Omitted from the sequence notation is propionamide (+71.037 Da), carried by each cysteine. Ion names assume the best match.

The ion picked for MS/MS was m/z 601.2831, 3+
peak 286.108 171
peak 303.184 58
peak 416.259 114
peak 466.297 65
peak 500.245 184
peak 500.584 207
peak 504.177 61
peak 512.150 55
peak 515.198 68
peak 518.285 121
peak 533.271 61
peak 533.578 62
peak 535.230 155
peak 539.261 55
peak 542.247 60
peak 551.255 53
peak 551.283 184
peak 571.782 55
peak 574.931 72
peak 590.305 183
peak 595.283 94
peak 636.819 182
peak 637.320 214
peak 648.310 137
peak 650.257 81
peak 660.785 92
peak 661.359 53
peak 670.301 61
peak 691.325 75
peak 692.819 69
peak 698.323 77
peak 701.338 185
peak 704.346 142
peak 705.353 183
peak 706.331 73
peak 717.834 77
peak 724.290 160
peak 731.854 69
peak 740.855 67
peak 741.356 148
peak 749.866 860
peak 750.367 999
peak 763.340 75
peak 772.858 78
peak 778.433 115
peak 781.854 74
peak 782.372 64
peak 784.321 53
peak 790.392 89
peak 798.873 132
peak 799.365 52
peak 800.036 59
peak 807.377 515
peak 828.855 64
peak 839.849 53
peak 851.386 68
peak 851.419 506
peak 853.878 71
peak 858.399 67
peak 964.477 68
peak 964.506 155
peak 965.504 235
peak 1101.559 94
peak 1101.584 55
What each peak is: 416.259 [y3 +IQR], 590.305 [y4 +C], 704.346 [y5 +N], 851.419 [y6 +F], 964.506 [y7 +I], 1101.559 [y8 +H], 551.283 [y8^2], 636.819 [y10^2 +NG], 701.338 [y11^2 +E], 749.866 [y12^2 +P], 500.245 [y12^3], 807.377 [y13^2 +D], 692.819 [y11-NH3^2], 740.855 [y12-H2O^2], 741.356 [y12-NH3^2], 798.873 [y13-NH3^2], 286.108 [b3-H2O], 595.283 [precursor-H2O^3], 648.310 [internal-PENGHI], 500.584 [y12^3 M+1], 637.320 [y10^2 M+1], 750.367 [y12^2 M+1]
Best candidate: STDPENGHIFNCIQR
Probability: 0.99
Lower-ranked matches: none close
PTMs: only the fixed ones
Molecular formula: C75H116N24O26S
Monoisotopic mass: 1800.8213 Da
Backbone bonds with an ion: 10 of 14
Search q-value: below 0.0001
From protein: Glutathione S-transferase 3, mitochondrial (MGST3, O14880)
Protein positions: 45-59
Species: Homo sapiens
Order taken from the database: S1-T2, N6-G7, I13-R15

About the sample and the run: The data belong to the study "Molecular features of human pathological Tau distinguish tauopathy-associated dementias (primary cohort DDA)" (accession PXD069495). Sample from Homo sapiens. Conditions of this sample: material: cerebral cortex; clinical group: chronic traumatic encephalopathy; extract: sarkosyl-insoluble fraction. The digest was prepared with trypsin. The instrument was timsTOF Pro.